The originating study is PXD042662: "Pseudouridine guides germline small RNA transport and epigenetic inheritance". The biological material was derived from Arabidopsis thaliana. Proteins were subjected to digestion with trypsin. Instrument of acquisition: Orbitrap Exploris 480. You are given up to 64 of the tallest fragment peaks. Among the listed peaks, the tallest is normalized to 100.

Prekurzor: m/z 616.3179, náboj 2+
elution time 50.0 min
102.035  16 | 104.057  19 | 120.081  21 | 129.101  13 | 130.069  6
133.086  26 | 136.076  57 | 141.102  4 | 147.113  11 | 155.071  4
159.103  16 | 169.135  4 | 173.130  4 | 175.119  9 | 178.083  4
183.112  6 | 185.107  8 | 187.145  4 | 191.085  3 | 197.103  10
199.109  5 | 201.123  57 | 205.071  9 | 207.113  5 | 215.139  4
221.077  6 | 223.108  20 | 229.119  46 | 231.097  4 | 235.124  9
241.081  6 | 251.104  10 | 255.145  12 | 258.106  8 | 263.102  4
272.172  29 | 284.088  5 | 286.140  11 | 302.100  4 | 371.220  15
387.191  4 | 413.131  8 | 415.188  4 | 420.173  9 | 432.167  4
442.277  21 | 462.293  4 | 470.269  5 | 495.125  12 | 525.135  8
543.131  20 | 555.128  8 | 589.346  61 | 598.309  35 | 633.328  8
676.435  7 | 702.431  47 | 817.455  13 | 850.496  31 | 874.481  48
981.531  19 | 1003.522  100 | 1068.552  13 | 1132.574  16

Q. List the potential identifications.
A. VEEGDIFAVPR
Chance of being right: 99%
Other candidates: none close

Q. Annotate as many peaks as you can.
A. 175.119 is y1+ | 272.172 is y2+ | 442.277 is y4+ | 589.346 is y5+ | 702.431 is y6+ | 817.455 is y7+ | 874.481 is y8+ | 1003.522 is y9+ | 1132.574 is y10+ | 229.119 is b2+ | 415.188 is b4+ | 255.145 is y2-NH3+ | 201.123 is a2+ | 284.088 is EGD-H2O internal | 286.140 is GDI internal | 302.100 is EGD internal | 120.081 is immonium F

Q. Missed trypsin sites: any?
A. No.

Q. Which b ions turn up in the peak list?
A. b2 and b4.

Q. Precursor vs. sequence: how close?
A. The error is -2.6 ppm, given a calculated m/z of 616.3195.